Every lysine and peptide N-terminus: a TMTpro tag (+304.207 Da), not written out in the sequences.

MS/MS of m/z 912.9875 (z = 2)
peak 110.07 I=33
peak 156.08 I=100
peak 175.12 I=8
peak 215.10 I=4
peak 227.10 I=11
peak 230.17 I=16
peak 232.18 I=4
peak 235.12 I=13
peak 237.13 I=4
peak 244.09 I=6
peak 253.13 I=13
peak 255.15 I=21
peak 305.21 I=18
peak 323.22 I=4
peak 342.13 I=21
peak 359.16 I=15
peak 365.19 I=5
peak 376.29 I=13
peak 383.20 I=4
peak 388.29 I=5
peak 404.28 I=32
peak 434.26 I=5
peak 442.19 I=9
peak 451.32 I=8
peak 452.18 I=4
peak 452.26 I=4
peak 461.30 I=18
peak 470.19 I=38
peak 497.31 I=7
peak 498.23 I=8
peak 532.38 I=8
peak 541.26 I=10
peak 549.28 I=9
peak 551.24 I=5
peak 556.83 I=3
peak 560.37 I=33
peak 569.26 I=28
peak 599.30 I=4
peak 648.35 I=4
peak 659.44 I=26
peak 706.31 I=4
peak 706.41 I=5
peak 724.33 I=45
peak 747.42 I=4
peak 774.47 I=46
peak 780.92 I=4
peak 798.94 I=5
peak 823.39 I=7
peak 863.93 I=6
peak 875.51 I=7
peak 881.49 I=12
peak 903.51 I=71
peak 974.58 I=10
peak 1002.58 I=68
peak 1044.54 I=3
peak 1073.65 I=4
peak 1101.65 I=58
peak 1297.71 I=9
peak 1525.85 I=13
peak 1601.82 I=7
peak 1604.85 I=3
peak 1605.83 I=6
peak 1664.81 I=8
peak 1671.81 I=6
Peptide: VGVVDEVVPEDQVH (near certain, 99%)
Elemental formula: C74[13C]7H130N18[15N]2O27
Calculated monoisotopic mass: 1823.9590 Da
Precursor mass error: +0.8 ppm
Precursor neutral mass: 1823.960 Da
Order not shown by the fragments: P9-E10
Labelled peaks:
peak 110.07 I=33 <imm. H>
peak 156.08 I=100 <y1>
peak 175.12 I=8 <?>
peak 215.10 I=4 <int. VD>
peak 227.10 I=11 <int. PE>
peak 230.17 I=16 <?>
peak 232.18 I=4 <?>
peak 235.12 I=13 <?>
peak 237.13 I=4 <y2-18>
peak 244.09 I=6 <int. DQ>
peak 253.13 I=13 <?>
peak 255.15 I=21 <y2>
peak 305.21 I=18 <intact tag>
peak 323.22 I=4 <?>
peak 342.13 I=21 <int. PED>
peak 359.16 I=15 <?>
peak 365.19 I=5 <y3-18>
peak 376.29 I=13 <a1>
peak 383.20 I=4 <y3>
peak 388.29 I=5 <?>
peak 404.28 I=32 <b1>
peak 434.26 I=5 <?>
peak 442.19 I=9 <?>
peak 451.32 I=8 <?>
peak 452.18 I=4 <?>
peak 452.26 I=4 <?>
peak 461.30 I=18 <b2>
peak 470.19 I=38 <int. PEDQ>
peak 497.31 I=7 <?>
peak 498.23 I=8 <y4>
peak 532.38 I=8 <a3>
peak 541.26 I=10 <?>
peak 549.28 I=9 <?>
peak 551.24 I=5 <?>
peak 556.83 I=3 <?>
peak 560.37 I=33 <b3>
peak 569.26 I=28 <int. PEDQV>
peak 599.30 I=4 <?>
peak 648.35 I=4 <?>
peak 659.44 I=26 <b4>
peak 706.31 I=4 <y6-18>
peak 706.41 I=5 <?>
peak 724.33 I=45 <y6>
peak 747.42 I=4 <?>
peak 774.47 I=46 <b5>
peak 780.92 I=4 <?>
peak 798.94 I=5 <?>
peak 823.39 I=7 <y7>
peak 863.93 I=6 <?>
peak 875.51 I=7 <a6>
peak 881.49 I=12 <?>
peak 903.51 I=71 <b6>
peak 974.58 I=10 <a7>
peak 1002.58 I=68 <b7>
peak 1044.54 I=3 <?>
peak 1073.65 I=4 <a8>
peak 1101.65 I=58 <b8>
peak 1297.71 I=9 <?>
peak 1525.85 I=13 <?>
peak 1601.82 I=7 <?>
peak 1604.85 I=3 <?>
peak 1605.83 I=6 <?>
peak 1664.81 I=8 <?>
peak 1671.81 I=6 <?>

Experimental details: The sample under study is from Mus musculus. Protein cleavage by trypsin. Note that the instrument was Orbitrap Fusion Lumos.